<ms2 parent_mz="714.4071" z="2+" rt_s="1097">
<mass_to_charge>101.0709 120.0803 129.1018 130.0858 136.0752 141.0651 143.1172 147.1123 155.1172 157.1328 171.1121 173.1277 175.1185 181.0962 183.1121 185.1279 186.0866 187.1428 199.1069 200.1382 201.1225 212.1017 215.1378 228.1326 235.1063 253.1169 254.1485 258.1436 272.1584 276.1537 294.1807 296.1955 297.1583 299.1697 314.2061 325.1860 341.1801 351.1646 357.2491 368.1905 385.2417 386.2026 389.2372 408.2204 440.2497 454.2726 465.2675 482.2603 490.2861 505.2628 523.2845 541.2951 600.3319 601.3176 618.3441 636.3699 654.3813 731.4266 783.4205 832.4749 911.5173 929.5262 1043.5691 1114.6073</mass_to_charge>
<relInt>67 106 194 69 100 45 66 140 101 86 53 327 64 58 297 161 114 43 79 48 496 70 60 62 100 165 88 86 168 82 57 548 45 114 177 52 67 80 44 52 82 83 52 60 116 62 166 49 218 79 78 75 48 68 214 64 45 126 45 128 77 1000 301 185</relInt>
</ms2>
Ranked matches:
1. LSLANPTIQTLEK (confidence 0.99)
Mods: none | Mass error: -2.4 ppm | Neutral mass: 1426.800 Da
Annotation:
101.0709  Q immonium
129.1018  y1-H2O
130.0858  y1-NH3
147.1123  y1
157.1328  int. LA-CO
171.1121  int. PT-CO
173.1277  a2
181.0962  int. PT-H2O
183.1121  b2-H2O
185.1279  int. LA
186.0866  int. AN
187.1428  int. TI-CO
199.1069  int. PT
201.1225  b2
212.1017  int. NP
215.1378  int. TI
254.1485  int. SLA-H2O
258.1436  y2-H2O
272.1584  int. SLA
276.1537  y2
296.1955  b3-H2O
299.1697  int. LAN
314.2061  b3
357.2491  a4
385.2417  b4
386.2026  int. SLAN
389.2372  y3
440.2497  int. PTIQ
465.2675  y8++
482.2603  b5-NH3
490.2861  y4
541.2951  int. PTIQT
600.3319  y5-H2O
601.3176  y5-NH3
618.3441  y5
654.3813  int. PTIQTL
731.4266  y6
832.4749  y7
911.5173  y8-H2O
929.5262  y8
1043.5691  y9
1114.6073  y10

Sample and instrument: Protease for the digest: trypsin. Acquisition: HCD on Q Exactive HF.